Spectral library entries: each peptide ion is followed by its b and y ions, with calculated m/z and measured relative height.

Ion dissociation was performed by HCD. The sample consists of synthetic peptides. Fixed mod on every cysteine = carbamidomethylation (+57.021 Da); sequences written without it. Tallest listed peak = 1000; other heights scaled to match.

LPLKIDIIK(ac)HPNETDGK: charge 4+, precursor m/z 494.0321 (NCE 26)
147.11 30 "y1"
204.13 140 "y2"
211.14 40 "b2"
380.68 100 "y7 2+"
449.21 10 "y8 2+"
534.26 40 "y9 2+"
550.63 50 "y14 3+"
588.33 180 "y15 3+"
590.66 20 "b15 3+"
590.80 60 "y10 2+"
607.39 20 "b10 2+"
620.68 1000 "y16 3+"
647.34 40 "y11 2+"
680.43 10 "b6"
704.86 90 "y12 2+"
760.35 70 "y7"
761.40 130 "y13 2+"
793.52 20 "b7"
825.45 110 "y14 2+"
881.99 10 "y15 2+"
897.41 10 "y8"

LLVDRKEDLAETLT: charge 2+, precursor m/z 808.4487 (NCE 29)
120.07 40 "y1"
227.18 830 "b2"
233.15 240 "y2"
326.24 80 "b3"
334.20 70 "y3"
441.27 80 "b4"
463.24 50 "y4"
485.27 120 "b8 2+"
534.28 10 "y5"
541.81 120 "b9 2+"
577.33 200 "b10 2+"
588.32 40 "y10 2+"
597.37 80 "b5"
641.85 500 "b11 2+"
647.36 20 "y6"
692.38 1000 "b12 2+"
695.36 50 "y12 2+"
725.47 80 "b6"
748.92 580 "b13 2+"
751.91 20 "y13 2+"
854.51 120 "b7"
969.54 330 "b8"
1082.62 220 "b9"
1153.66 250 "b10"
1175.63 20 "y10"
1282.70 300 "b11"
1290.65 30 "y11"
1383.75 90 "b12"
1389.72 40 "y12"

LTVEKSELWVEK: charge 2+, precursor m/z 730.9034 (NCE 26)
147.11 270 "y1"
215.14 250 "b2"
276.16 220 "y2"
375.22 200 "y3"
443.25 180 "b4"
561.30 270 "y4"
623.84 1000 "y10 2+"
674.36 690 "y11 2+"
890.46 850 "y7"
1018.56 490 "y8"
1086.58 190 "b9"
1147.60 600 "y9"
1185.65 240 "b10"
1314.69 170 "b11"

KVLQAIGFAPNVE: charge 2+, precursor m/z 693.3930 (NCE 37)
148.06 562 "y1"
228.17 62 "b2"
247.13 469 "y2"
341.25 125 "b3"
355.73 31 "b7 2+"
361.17 94 "y3"
458.22 1000 "y4"
469.31 125 "b4"
529.26 125 "y5"
540.35 312 "b5"
653.43 344 "b6"
710.46 281 "b7"
857.52 438 "b8"
928.56 938 "b9"
1139.66 156 "b11"

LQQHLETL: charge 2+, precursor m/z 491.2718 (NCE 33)
132.10 1000 "y1"
233.15 896 "y2"
242.15 428 "b2"
370.21 117 "b3"
375.20 156 "b6 2+"
425.72 130 "b7 2+"
507.27 532 "b4"
620.35 455 "b5"
740.39 143 "y6"
749.39 610 "b6"
850.44 377 "b7"
868.45 130 "y7"